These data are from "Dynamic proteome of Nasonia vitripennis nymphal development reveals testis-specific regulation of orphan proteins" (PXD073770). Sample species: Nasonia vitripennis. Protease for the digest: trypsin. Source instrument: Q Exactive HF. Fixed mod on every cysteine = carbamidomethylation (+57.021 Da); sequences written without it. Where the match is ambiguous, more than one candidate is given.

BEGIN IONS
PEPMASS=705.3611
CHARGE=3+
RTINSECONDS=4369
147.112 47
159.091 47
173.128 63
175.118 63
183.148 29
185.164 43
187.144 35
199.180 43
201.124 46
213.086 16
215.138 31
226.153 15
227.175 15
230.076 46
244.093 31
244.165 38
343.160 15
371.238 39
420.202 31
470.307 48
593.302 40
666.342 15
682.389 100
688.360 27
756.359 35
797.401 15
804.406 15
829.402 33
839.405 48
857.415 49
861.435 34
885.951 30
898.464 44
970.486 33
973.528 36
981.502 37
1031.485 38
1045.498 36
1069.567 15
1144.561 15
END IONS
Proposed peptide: HEGGVLYTLVM(ox)TDPDVPVR, probability 0.99
Modified residues: oxidation on M11; Elemental formula: C93H148N24O30S; Monoisotopic mass: 2113.0514 Da; Cleavages seen: 11 of 18; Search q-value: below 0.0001; Protein's organism: Nasonia vitripennis; Measured neutral mass: 2113.061 Da; Stretches of unproven order: H1-L6, P14-D15, P17-V18
Labelled peaks: 175.118 = y1, 371.238 = y3, 470.307 = y4, 682.389 = y6, 797.401 = y7, 898.464 = y8, 1045.498 = y9, 1144.561 = y10, 593.302 = b6, 756.359 = b7, 857.415 = b8, 970.486 = b9, 1069.567 = b10, 981.502 = y9-CH4SO, 839.405 = b8-H2O, 420.202 = b8-H2O(2+), 187.144 = int TL-CO, 213.086 = int DP, 215.138 = int TL, 244.093 = int EGG, 343.160 = int EGGV